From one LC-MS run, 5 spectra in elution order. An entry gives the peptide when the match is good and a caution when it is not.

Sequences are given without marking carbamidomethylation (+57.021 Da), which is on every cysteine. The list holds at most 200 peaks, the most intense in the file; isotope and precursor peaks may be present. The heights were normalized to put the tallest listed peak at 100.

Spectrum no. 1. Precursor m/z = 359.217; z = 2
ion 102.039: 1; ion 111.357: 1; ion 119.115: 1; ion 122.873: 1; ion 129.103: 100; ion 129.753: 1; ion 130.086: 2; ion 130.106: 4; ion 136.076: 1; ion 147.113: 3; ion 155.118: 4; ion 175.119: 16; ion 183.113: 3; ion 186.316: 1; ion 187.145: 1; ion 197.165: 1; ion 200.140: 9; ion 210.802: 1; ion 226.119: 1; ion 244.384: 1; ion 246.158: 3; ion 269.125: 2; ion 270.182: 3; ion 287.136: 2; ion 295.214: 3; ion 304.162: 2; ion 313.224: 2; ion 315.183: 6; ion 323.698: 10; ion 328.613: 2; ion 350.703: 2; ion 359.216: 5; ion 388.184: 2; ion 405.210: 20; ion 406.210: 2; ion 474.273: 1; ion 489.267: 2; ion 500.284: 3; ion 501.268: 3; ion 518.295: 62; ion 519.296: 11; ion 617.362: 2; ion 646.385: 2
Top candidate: AKINGSK
Certainty: 25%
Peaks accounted for:
ion	m/z
y(1)-H2O	129.103
y(1)-NH3	130.086
y(1)-H2O iso1	130.106
y(1)	147.113
b(2)-NH3	183.113
b(2)	200.140
b(3)-H2O	295.214
b(3)	313.224
y(6)-NH3++	315.183
y(6)++	323.698
precursor-NH3++	350.703
precursor++	359.216
y(4)-NH3	388.184
y(4)	405.210
y(4) iso1	406.210
y(5)-H2O	500.284
y(5)-NH3	501.268
y(5)	518.295
y(5) iso1	519.296
y(6)	646.385

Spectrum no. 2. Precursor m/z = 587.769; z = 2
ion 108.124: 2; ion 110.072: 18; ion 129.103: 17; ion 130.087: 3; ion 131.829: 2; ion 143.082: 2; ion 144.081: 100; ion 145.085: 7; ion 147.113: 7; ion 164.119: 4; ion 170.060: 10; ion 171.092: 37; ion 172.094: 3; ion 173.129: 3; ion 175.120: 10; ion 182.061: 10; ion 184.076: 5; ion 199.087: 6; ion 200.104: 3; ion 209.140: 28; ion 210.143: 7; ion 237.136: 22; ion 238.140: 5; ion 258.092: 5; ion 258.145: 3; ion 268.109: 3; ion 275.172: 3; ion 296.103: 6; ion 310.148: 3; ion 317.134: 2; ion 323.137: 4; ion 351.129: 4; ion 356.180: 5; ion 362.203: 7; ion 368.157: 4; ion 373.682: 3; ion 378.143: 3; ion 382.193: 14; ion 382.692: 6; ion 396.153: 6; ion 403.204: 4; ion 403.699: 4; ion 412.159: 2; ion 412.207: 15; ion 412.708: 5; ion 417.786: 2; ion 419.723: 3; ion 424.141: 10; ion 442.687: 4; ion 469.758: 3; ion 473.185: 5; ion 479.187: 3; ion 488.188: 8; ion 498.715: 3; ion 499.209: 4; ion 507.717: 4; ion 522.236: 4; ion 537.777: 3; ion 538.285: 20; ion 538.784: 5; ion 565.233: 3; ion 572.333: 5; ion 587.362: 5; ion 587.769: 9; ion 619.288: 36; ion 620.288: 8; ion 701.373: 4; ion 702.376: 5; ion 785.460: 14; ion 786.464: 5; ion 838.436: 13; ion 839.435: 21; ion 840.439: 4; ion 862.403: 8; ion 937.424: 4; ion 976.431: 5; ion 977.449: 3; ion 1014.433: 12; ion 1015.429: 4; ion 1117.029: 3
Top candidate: unidentified

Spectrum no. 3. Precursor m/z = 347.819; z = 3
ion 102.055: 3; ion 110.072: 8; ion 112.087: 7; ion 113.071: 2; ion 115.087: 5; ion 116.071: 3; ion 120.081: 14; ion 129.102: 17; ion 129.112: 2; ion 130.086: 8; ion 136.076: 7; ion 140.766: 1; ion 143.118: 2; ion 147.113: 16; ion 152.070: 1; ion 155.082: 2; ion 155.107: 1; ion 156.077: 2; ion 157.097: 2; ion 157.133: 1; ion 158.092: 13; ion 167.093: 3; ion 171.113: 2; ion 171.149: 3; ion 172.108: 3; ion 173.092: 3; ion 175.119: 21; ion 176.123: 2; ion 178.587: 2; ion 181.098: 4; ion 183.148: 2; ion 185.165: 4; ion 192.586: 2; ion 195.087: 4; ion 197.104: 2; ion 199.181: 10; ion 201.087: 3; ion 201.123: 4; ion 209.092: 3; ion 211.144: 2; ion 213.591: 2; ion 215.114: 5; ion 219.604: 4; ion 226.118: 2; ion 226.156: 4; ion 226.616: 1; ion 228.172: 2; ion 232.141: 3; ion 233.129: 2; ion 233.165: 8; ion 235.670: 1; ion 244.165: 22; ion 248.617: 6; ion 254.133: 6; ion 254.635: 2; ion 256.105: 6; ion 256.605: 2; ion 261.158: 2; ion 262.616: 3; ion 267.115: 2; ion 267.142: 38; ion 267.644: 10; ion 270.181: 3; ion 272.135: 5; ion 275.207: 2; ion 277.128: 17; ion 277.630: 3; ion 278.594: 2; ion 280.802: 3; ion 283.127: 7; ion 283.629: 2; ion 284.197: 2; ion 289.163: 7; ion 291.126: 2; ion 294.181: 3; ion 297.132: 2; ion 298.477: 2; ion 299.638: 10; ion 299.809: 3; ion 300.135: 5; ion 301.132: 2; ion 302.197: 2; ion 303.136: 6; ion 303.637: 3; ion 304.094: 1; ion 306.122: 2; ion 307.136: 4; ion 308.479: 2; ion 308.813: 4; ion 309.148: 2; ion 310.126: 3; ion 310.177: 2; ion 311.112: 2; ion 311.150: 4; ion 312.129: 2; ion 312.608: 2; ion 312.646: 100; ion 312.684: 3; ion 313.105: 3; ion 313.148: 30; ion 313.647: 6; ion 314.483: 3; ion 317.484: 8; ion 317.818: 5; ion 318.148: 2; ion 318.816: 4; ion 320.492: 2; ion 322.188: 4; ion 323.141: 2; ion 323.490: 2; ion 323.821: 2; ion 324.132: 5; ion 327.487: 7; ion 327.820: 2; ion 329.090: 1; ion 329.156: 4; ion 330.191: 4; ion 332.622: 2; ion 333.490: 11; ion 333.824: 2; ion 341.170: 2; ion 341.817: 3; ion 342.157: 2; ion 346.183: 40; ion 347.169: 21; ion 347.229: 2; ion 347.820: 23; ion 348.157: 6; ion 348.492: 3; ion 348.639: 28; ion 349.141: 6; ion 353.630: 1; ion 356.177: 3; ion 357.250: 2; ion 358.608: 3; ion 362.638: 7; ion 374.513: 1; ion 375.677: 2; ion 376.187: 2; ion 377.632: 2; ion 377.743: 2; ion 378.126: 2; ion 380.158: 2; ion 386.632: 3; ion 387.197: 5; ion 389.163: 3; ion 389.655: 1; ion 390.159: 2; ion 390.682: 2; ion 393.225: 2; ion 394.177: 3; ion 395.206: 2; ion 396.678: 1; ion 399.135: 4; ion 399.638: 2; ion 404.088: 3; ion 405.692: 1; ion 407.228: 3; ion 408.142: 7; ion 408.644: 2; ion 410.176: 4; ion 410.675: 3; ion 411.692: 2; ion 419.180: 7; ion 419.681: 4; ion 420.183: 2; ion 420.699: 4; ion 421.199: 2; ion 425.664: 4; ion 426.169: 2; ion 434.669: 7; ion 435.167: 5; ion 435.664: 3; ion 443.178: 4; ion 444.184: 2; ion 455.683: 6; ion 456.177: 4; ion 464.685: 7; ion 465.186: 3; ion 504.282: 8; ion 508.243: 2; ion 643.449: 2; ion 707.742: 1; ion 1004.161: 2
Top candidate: unassigned

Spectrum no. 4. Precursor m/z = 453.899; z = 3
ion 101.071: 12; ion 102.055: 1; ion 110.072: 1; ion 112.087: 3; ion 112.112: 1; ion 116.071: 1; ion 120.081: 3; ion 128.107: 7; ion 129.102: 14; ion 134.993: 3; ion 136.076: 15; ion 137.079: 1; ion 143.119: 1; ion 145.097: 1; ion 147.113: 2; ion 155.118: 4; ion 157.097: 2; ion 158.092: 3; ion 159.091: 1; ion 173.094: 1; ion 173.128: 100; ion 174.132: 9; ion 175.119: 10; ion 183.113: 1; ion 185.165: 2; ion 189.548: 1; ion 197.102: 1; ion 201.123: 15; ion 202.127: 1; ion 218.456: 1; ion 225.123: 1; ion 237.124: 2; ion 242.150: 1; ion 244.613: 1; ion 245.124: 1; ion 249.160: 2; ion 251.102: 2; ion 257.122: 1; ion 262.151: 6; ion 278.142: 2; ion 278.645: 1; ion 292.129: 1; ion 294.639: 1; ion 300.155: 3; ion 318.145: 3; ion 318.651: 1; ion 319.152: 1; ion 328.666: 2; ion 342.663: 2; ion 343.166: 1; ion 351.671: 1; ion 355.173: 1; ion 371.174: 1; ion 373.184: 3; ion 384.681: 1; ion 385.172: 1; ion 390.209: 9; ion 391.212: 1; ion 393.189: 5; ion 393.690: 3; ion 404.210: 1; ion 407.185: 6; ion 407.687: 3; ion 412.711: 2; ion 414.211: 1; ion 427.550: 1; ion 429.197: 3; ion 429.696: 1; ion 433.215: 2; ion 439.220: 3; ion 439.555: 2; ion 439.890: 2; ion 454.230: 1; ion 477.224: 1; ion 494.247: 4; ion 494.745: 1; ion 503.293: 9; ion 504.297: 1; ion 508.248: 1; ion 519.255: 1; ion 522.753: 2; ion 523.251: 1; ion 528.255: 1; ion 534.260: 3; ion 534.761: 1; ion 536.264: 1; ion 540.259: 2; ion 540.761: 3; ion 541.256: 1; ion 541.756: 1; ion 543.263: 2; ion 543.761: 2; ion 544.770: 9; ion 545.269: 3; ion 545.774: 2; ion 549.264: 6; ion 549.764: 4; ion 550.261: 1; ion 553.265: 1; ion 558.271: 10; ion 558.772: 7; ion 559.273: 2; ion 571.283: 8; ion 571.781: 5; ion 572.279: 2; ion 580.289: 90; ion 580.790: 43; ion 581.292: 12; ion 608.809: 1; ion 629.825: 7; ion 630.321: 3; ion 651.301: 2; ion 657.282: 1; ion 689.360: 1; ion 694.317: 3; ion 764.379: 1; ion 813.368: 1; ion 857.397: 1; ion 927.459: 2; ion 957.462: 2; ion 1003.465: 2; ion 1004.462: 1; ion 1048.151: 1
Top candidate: none found

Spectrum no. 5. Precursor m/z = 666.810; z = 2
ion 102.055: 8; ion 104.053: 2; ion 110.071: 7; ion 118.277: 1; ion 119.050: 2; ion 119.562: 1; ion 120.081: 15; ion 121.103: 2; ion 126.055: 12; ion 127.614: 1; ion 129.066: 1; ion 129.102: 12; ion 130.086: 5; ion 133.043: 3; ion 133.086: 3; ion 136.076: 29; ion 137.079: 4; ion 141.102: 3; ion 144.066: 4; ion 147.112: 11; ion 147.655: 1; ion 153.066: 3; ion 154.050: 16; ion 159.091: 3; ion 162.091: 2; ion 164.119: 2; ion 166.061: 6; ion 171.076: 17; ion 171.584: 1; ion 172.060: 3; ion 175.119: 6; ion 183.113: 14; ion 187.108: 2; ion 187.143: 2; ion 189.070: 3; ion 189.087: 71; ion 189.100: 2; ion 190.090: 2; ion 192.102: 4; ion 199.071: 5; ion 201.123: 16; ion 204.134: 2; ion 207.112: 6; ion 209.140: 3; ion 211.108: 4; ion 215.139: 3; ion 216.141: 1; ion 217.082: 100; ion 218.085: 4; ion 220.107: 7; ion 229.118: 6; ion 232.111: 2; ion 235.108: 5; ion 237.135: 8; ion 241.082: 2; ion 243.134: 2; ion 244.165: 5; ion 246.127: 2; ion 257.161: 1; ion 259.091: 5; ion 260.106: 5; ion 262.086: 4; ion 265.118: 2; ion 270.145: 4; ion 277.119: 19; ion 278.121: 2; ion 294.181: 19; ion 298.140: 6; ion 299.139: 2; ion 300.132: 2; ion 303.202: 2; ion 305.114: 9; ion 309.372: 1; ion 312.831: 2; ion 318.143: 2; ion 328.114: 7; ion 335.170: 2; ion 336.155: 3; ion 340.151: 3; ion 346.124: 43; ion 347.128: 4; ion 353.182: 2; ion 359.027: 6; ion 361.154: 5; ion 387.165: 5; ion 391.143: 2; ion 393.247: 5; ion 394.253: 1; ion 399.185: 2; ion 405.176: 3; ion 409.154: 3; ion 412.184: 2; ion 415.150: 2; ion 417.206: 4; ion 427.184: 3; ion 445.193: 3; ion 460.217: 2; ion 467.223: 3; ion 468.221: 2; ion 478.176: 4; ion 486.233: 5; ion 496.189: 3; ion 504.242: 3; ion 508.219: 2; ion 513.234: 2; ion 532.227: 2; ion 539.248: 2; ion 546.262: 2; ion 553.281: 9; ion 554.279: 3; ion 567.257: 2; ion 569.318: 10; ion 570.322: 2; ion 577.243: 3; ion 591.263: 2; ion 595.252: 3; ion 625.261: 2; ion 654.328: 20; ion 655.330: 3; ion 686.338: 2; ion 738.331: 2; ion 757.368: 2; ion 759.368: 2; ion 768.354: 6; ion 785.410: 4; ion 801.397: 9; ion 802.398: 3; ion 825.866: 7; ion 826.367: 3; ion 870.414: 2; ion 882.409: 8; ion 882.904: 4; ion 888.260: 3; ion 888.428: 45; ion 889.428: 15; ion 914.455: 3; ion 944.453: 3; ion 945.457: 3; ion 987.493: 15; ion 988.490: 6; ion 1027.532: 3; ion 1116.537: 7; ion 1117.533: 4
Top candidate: unidentified

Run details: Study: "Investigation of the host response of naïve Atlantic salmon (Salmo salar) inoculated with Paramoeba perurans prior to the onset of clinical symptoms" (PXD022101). Organism: Salmo salar. Experimental condition: material: blood serum. Digestion of the proteins employed trypsin. The peptide ions were fragmented by HCD; the mass spectrometer was Q Exactive.